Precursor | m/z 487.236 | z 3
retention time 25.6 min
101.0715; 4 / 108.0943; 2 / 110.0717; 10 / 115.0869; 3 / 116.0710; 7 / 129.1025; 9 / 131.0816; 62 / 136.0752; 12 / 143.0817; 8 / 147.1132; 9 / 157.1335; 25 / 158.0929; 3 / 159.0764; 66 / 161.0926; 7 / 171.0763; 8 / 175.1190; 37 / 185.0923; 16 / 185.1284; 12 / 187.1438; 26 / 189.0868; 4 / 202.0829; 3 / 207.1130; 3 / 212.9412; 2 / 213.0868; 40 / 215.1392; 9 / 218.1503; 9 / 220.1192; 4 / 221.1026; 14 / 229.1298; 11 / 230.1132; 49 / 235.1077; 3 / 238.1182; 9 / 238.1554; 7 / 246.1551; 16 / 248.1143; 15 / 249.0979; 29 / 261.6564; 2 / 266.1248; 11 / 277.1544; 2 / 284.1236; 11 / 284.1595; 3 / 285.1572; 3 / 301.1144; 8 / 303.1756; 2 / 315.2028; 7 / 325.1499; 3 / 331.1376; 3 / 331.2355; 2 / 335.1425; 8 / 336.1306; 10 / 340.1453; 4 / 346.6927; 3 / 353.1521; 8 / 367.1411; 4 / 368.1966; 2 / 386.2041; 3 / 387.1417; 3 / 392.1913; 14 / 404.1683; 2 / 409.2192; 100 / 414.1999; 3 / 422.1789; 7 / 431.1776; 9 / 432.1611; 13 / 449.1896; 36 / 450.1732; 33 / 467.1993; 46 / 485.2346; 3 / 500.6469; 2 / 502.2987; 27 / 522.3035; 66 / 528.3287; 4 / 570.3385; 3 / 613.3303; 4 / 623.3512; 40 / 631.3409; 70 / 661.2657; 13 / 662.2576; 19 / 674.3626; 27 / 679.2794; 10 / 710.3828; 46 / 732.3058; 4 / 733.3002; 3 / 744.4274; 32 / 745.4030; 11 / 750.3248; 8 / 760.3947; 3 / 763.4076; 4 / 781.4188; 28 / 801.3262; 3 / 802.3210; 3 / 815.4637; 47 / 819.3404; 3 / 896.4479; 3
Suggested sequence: QHSNPDASTIYAR
Chance of being right: 99%
Theoretical neutral mass: 1458.6852 Da
Intensity explained: 55%
Protein match: Htaa domain-containing protein (F6W70_11720, A0AAD3X0I5)
Observed mass: 1458.686 Da
Order taken from the database: Q1-H2, S3-N4
Peaks accounted for: 101.0715 [a1]; 110.0717 [Imm-H]; 136.0752 [Imm-Y]; 158.0929 [y1-NH3]; 161.0926 [internal-ST-CO]; 171.0763 [internal-ST-H2O]; 175.1190 [y1]; 185.0923 [internal-PD-CO]; 187.1438 [internal-TI-CO]; 189.0868 [internal-ST]; 202.0829 [internal-SN]; 207.1130 [internal-YA-CO]; 213.0868 [internal-PD]; 215.1392 [internal-TI]; 229.1298 [y2-NH3]; 235.1077 [internal-YA]; 246.1551 [y2]; 248.1143 [b2-H2O]; 249.0979 [b2-NH3]; 261.6564 [y4(2+)]; 266.1248 [b2]; 277.1544 [internal-IY]; 284.1236 [internal-PDA]; 303.1756 [y5-H2O(2+)]; 331.1376 [b6-H2O(2+)]; 335.1425 [b3-H2O]; 336.1306 [b3-NH3]; 340.1453 [b6(2+)]; 346.6927 [y6-H2O(2+)]; 392.1913 [y3-NH3]; 409.2192 [y3]; 449.1896 [b4-H2O]; 450.1732 [b4-NH3]; 467.1993 [b4]; 522.3035 [y4]; 623.3512 [y5]; 661.2657 [b6-H2O]; 662.2576 [b6-NH3]; 679.2794 [b6]; 710.3828 [y6]; 732.3058 [b7-H2O]; 763.4076 [y7-H2O]; 781.4188 [y7]; 819.3404 [b8-H2O]; 896.4479 [y8]
Likely also present: SAAIEGNIAK, 2+, precursor 487.27. Ions: 147.1132 [y1]; 159.0764 [b2]; 218.1503 [y2]; 230.1132 [b3]; 331.2355 [y3]; 502.2987 [y5]; 631.3409 [y6]; 744.4274 [y7]; 815.4637 [y8]

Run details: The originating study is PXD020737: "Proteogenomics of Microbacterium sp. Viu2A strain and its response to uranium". Organism of origin: Microbacterium sp. Sample conditions: strain: Viu2A. Enzyme: trypsin. The instrument in this experiment was Q Exactive HF.